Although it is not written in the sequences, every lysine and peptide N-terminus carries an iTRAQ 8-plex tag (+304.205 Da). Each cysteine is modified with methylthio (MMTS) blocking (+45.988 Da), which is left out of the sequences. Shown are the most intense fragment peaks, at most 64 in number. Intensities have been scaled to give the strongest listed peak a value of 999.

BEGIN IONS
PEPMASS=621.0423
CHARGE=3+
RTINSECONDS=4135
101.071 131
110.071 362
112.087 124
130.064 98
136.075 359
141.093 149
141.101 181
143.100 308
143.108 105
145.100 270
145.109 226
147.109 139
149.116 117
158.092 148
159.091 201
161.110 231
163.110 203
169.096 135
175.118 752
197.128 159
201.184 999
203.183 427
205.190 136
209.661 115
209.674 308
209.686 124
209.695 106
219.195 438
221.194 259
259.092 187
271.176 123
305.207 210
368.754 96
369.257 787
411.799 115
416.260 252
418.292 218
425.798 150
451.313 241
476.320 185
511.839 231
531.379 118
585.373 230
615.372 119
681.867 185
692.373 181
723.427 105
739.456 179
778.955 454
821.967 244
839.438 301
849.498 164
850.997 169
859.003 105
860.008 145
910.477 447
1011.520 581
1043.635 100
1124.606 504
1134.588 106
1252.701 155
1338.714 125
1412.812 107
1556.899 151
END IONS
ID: KLTAFFEQLR (99%)
Molecular formula: C73[13C]14H141N21[15N]2O21
Calculated mass: 1860.1083 Da
Intensity explained: 39%
Bond coverage: 7 of 9
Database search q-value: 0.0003
Observed mass: 1860.105 Da
Order not shown by the fragments: F6-E7, Q8-L9
Peak identities:
369.257	b1++
175.118	y1
1011.520	y8
1124.606	y9
778.955	b8-NH3++
910.477	y7
839.438	y6
416.260	y3
511.839	b4++
585.373	b5++
476.320	b3++
692.373	y5
1556.899	b8-NH3
425.798	b2++
158.092	y1-NH3
101.071	Q immonium
112.087	R-NH3 immonium
271.176	y2-NH3
615.372	parent-NH3+++
723.427	b7++

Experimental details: The sample was obtained from Triticum aestivum. The sample: strain: near-isogenic line pair qDSI.4B.1-8; material: flag leaf; time: 7 days after anthesis; fraction: 8. The proteins underwent trypsin digestion. Recorded on Q Exactive HF.